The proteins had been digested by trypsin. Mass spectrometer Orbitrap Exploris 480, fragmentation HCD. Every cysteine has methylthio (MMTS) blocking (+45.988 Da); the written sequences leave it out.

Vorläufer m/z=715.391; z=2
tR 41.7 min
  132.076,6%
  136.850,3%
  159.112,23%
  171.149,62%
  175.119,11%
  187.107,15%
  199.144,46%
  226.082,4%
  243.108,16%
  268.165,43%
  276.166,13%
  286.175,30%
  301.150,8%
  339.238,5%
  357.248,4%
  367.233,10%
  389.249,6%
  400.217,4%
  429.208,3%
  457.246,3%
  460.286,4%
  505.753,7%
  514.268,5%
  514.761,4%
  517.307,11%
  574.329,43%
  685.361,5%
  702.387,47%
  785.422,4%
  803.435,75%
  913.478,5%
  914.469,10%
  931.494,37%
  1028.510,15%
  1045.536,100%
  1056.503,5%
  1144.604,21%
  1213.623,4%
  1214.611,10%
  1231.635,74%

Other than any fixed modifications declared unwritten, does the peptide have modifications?
No modifications to list.

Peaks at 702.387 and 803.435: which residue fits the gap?
The observed gap, 101.048, agrees with the residue mass of threonine (T), 101.048.

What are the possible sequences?
VVSVNQTQGGAITR [99%]

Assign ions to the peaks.
159.112 internal-VS-CO, 171.149 a(2), 175.119 y(1), 187.107 internal-VS, 199.144 b(2), 243.108 internal-NQ, 268.165 b(3)-H2O, 276.166 y(2), 286.175 b(3), 301.150 internal-SVN, 367.233 b(4)-H2O, 389.249 y(3), 400.217 internal-VSVN, 429.208 internal-SVNQ, 457.246 y(9)-H2O^2, 460.286 y(4), 514.268 y(10)-H2O^2, 514.761 y(10)-NH3^2, 517.307 y(5), 574.329 y(6), 685.361 y(7)-NH3, 702.387 y(7), 785.422 y(8)-H2O, 803.435 y(8), 913.478 b(9), 914.469 y(9)-NH3, 931.494 y(9), 1028.510 y(10)-NH3, 1045.536 y(10), 1144.604 y(11), 1213.623 y(12)-H2O, 1214.611 y(12)-NH3, 1231.635 y(12)

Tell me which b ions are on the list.
b2, b3 and b9.

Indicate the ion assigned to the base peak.
m/z 1045.536 is due to y(10), that is, the last 10 residues (NQTQGGAITR), charge 1+.

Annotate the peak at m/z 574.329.
The ion observed at m/z 574.329 is y(6). It represents the last 6 residues (GGAITR), charge 1+.